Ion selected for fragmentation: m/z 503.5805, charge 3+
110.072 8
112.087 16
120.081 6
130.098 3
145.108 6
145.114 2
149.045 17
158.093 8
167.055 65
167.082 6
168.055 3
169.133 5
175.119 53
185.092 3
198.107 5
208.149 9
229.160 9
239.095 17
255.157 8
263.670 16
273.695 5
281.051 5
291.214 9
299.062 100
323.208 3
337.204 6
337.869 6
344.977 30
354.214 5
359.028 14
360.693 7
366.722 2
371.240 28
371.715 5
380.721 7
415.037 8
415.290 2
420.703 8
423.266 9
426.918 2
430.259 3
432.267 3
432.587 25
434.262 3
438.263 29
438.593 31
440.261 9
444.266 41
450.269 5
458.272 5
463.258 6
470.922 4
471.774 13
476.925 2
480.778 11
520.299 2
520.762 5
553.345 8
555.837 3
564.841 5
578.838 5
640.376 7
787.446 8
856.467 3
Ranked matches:
* (+144.10)-RRS(+79.97)FSIS(+79.97)PVR (favoured)
* (+144.10)-RRS(+79.97)FS(+79.97)ISPVR (outside chance)
Neutral mass: 1507.720 Da
Peak assignments, assuming the first:
- R-NH3 immonium, 112.087
- F immonium, 120.081
- tag ion, 145.108
- y1-NH3, 158.093
- y1, 175.119
- b2++, 229.160
- b3-H3PO4++, 263.670
- b4-H3PO4++, 337.204
- y3-NH3, 354.214
- y3, 371.240
- b5-H3PO4++, 380.721
- b5-H2O++, 420.703
- y4-H3PO4, 440.261
- parent-H3PO4+++, 470.922
- b7-H3PO4++, 520.762
- y5-H3PO4, 553.345
- y6-H3PO4, 640.376
- y7-H3PO4, 787.446

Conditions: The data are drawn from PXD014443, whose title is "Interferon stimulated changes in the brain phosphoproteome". organism=Mus musculus. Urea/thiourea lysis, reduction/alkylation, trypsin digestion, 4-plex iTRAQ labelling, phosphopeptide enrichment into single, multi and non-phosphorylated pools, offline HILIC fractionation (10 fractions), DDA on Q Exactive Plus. Recorded for this sample: material: primary astrocytes; extract: singly phosphorylated peptides; fraction: 2. Enzyme: trypsin.